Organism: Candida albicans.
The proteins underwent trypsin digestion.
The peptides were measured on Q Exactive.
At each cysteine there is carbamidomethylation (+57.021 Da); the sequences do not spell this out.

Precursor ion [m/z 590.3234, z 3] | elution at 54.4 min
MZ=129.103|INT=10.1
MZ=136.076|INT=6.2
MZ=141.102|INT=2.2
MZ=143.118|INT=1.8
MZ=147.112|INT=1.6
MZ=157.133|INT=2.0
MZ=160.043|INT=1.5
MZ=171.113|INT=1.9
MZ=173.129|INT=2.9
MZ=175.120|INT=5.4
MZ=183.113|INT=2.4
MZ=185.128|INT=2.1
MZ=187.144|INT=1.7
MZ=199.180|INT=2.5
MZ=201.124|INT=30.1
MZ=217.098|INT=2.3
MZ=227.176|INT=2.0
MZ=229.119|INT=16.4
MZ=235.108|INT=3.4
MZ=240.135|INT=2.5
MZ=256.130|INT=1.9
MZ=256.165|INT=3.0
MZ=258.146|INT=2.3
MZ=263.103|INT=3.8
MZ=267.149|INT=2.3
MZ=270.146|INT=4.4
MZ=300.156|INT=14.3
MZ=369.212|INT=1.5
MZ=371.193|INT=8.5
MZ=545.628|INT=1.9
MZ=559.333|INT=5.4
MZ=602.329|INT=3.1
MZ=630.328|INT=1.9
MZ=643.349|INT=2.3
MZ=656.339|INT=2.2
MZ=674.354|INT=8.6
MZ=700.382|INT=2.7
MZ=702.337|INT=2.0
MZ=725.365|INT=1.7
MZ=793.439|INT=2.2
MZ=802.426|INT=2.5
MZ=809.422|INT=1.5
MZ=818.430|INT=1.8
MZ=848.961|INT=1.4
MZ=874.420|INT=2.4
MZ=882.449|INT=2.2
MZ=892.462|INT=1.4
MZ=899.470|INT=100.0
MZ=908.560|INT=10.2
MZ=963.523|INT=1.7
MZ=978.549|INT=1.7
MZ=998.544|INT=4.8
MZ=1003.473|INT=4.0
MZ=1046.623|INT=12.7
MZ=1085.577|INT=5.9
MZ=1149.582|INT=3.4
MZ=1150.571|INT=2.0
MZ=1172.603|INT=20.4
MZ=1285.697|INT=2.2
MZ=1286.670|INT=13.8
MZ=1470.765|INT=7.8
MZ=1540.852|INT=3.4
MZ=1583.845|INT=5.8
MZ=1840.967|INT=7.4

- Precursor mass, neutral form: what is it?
  Mass (neutral) 1767.948 Da, computed as (m/z − 1.00728) × 3.

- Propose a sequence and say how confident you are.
  - DLAAIISSVPQDQQKR, probability 99%

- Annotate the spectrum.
  * 157.133 = int. LA-CO
* 175.120 = y1
* 185.128 = int. LA
* 199.180 = int. II-CO
* 201.124 = a2
* 227.176 = int. II
* 229.119 = b2
* 256.165 = int. LAA
* 300.156 = b3
* 371.193 = b4
* 559.333 = y4
* 643.349 = y11(2+)
* 674.354 = y5
* 725.365 = int. PQDQQK
* 802.426 = y6
* 882.449 = y7-NH3
* 899.470 = y7
* 998.544 = y8
* 1085.577 = y9
* 1172.603 = y10
* 1285.697 = y11
* 1540.852 = y14

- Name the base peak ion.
  m/z 899.470 corresponds to y7, i.e. the last 7 residues (PQDQQKR), charge 1+.